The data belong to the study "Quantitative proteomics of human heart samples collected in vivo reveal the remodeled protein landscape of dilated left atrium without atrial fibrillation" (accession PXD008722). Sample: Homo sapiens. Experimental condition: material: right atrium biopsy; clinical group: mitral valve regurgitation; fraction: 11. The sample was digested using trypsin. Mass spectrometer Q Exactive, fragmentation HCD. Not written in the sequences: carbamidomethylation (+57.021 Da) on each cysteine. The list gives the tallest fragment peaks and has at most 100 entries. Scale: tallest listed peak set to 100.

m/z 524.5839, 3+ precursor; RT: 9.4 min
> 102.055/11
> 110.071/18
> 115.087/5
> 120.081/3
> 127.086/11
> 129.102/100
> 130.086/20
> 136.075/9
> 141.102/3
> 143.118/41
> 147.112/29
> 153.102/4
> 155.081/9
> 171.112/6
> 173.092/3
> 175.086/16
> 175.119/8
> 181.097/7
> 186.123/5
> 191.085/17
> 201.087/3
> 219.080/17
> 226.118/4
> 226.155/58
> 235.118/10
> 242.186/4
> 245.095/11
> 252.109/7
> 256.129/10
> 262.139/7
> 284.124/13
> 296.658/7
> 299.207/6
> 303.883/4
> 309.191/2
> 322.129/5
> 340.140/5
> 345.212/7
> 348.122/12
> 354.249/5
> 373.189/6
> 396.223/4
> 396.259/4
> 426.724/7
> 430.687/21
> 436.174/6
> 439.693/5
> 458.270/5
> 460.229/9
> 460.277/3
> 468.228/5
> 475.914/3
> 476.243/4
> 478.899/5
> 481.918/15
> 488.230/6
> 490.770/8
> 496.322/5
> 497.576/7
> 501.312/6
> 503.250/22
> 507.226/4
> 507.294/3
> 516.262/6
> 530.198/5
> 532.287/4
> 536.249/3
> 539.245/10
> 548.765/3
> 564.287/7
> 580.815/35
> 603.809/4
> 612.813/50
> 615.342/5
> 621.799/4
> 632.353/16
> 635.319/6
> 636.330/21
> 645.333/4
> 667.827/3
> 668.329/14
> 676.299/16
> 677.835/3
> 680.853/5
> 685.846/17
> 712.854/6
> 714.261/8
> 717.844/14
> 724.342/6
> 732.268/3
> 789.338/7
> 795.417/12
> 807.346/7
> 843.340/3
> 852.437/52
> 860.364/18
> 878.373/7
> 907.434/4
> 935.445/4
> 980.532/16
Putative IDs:
#1 M(+15.99)AEPM(+15.99)KGYMRPTK: 99%
Modified residues: oxidation on M1 and oxidation on M5
Calculated monoisotopic mass: 1570.7306 Da
Precursor mass error: -0.5 ppm
Matched intensity: 47%
Bond coverage: 11 of 12
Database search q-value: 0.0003
Precursor neutral mass: 1570.730 Da
Peak annotations: 102.055 = immonium E, 129.102 = y1-H2O+, 130.086 = y1-NH3+, 136.075 = immonium Y, 147.112 = y1+, 155.081 = b2-CH4SO+, 191.085 = a2+, 219.080 = b2+, 284.124 = b3-CH4SO+, 345.212 = y3+, 348.122 = b3+, 373.189 = internal PM(+15.99)K, 426.724 = y7++, 490.770 = y8++, 501.312 = y4+, 503.250 = prec-CH4SO+++, 532.287 = y9-CH4SO++, 564.287 = y9++, 580.815 = y10-CH4SO++, 603.809 = y10-H2O++, 612.813 = y10++, 632.353 = y5+, 668.329 = y11-H2O++, 680.853 = y12-CH4SO++, 712.854 = y12++, 795.417 = y6+, 852.437 = y7+, 980.532 = y8+